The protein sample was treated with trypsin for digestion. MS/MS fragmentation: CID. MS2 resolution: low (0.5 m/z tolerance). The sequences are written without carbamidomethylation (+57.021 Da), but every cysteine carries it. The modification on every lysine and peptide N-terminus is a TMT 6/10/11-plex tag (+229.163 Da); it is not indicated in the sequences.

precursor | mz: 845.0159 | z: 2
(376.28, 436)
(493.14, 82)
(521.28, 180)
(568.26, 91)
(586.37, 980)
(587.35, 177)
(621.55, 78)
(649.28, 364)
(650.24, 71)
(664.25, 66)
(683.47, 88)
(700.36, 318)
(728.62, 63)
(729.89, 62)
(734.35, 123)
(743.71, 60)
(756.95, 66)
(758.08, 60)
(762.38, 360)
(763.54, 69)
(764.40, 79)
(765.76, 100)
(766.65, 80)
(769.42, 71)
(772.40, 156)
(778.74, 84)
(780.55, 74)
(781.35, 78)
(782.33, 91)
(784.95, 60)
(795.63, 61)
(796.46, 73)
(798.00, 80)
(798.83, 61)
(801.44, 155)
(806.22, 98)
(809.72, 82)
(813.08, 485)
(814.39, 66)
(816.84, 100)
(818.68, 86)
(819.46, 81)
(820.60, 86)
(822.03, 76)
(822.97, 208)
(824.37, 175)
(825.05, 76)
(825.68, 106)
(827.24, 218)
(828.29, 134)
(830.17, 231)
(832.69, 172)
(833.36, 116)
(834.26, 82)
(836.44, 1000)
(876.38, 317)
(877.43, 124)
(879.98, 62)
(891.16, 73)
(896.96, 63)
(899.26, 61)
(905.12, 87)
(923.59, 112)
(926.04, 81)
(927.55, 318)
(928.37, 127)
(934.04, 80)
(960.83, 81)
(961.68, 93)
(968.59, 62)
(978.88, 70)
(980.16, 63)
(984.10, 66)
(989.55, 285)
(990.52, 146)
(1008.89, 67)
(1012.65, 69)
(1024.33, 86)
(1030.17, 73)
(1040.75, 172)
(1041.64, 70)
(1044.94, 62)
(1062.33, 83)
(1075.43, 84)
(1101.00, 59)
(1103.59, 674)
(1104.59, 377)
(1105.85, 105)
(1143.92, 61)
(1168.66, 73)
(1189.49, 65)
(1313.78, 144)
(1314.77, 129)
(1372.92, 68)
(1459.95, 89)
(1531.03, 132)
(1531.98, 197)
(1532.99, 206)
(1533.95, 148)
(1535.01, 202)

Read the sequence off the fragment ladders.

Precursor neutral mass is 1688.017 Da (m/z 845.0159, charge state 2+).

In the y series, reading runs from the C-terminus and begins at water plus a proton (19.018):
y1 376.28: +357.26 = K(+229.16)
y3 586.37: +210.09 = a gap that fits L/I + P (order open)
y4 700.36: +113.99 = N
y6 927.55: +227.19 = a gap that fits A + R, or L/I + N, or Q + V (order open)
y7 1040.75: +113.20 = L/I
y8 1168.66: +127.91 = Q
y10 1372.92: +204.26 = a gap that fits F + G, or G + M(+15.99) (order open)
Taking the last y ion from MH+ leaves 316.10 = S with the terminal +229.16

Series: b; read from: N-terminus; start: a proton (1.007):
b 521.28: +520.27 = a gap that fits C(+57.02) + M, or Q + Y, after taking off the terminal +229.16 (order open)
b 649.28: +128.00 = Q
b 762.38: +113.10 = L/I
b 876.38: +114.00 = N
b 989.55: +113.17 = L/I
b 1103.59: +114.04 = N
b 1313.78: +210.19 = a gap that fits L/I + P (order open)
Remainder from the last b ion to MH+ minus water: 357.23 = K(+229.16)

These steps get as far as S<204.26>QLNLN<210.19>K, leaving the gaps open. L stands for leucine or isoleucine, which have the same mass.

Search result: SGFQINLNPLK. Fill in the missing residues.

204.26 Da is GF, whose residues add up to 204.090.
210.19 Da is PL, whose residues add up to 210.137.
Total: 1688.003 Da calculated, 1688.017 Da from the precursor.

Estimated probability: 0.90
Identified fragments:
m/z 836.44: p-H2O++
m/z 586.37: y3
m/z 1103.59: b8
m/z 376.28: y1
m/z 1104.59: b8 13C
m/z 649.28: b4
m/z 762.38: b5
m/z 700.36: y4
m/z 927.55: y6
m/z 876.38: b6
m/z 989.55: b7
m/z 521.28: b3
m/z 587.35: y3 13C
m/z 1040.75: y7
m/z 990.52: b7 13C
m/z 1313.78: b10
m/z 1314.77: b10 13C
m/z 928.37: y6 13C
m/z 877.43: b6 13C
m/z 796.46: y5-NH3
m/z 1168.66: y8
m/z 650.24: b4 13C
m/z 1041.64: y7 13C
m/z 763.54: b5 13C
m/z 1372.92: y10